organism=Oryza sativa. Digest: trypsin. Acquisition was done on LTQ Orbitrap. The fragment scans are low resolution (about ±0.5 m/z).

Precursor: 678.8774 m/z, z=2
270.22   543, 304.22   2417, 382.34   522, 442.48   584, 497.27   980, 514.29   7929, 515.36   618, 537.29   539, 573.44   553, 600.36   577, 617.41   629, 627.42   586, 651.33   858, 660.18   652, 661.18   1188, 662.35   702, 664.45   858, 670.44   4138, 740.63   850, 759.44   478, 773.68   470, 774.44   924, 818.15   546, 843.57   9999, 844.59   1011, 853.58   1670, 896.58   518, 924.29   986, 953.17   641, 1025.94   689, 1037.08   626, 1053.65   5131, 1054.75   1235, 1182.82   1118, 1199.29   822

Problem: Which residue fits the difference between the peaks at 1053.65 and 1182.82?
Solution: The observed gap, 129.17, agrees with the residue mass of glutamate (E), 129.04.

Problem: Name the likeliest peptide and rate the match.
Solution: RLEDLLLAEER, probability 99%

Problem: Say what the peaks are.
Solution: y7 (843.57) | b4 (514.29) | b9 (1053.65) | y2 (304.22) | b7 (853.58) | b9 iso1 (1054.75) | b10 (1182.82) | y7 iso1 (844.59) | b4-NH3 (497.27) | b6 (740.63) | y5 (617.41) | b4 iso1 (515.36) | b5 (627.42) | y5-NH3 (600.36) | b2 (270.22) | b3-NH3 (382.34) | a8 (896.58)

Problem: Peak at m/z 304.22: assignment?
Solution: m/z: 304.22 | Ion: y2 | Description: the last 2 residues (ER), charge 1+

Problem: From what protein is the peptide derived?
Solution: ABC-type xenobiotic transporter (OSJNBa0058K23.17, Q7XTT6), residues 591 to 601; the same sequence is also encoded elsewhere (other genes: 2).